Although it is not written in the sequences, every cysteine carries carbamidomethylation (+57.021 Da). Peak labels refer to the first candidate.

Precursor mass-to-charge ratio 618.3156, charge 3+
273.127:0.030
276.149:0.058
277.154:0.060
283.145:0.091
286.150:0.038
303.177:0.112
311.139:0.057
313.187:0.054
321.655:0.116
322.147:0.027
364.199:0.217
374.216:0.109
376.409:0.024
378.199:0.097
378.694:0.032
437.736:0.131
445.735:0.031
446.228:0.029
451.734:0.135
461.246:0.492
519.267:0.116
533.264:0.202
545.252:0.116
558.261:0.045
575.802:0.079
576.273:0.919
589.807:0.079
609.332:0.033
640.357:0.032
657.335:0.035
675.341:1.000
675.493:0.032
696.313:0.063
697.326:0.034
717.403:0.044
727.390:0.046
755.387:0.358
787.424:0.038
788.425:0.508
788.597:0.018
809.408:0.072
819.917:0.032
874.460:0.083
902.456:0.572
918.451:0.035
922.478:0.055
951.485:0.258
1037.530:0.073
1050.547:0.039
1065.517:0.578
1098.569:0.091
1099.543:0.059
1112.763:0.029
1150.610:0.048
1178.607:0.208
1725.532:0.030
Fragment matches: 273.13 b4++; 277.15 internal-YL; 283.15 internal-FY-CO; 286.15 y3-NH3; 303.18 y3; 311.14 internal-FY; 321.66 b5++; 374.22 y4; 378.20 b6++; 451.73 b7++; 461.25 y5; 533.26 b8++; 545.25 b4; 558.26 y6-H2O; 576.27 y6; 589.81 b9++; 657.34 y7-H2O; 675.34 y7; 727.39 a6; 755.39 b6; 788.43 y8; 874.46 a7; 902.46 b7; 951.49 y9; 1037.53 a8; 1065.52 b8; 1098.57 y10; 1150.61 a9; 1178.61 b9
Sequences that fit:
1. DLRCPLFYLVDSAGAR (0.99)
Monoisotopic mass: 1851.9302 Da
Precursor error: -2.8 ppm
Share of listed intensity explained: 82%
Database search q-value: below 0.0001
Protein's organism: Myxococcus xanthus
Further peaks fit a co-eluting peptide: ALQILENFMR [z=2] - 313.19 b3; 696.31 y5; 922.48 y7; 1050.55 y8

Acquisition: This one is from Myxococcus xanthus DK 1622. Recorded for this sample: strain: DK1622 background; material: cells. Digestion: trypsin. MS instrument: Orbitrap Exploris 480 | fragmentation: HCD.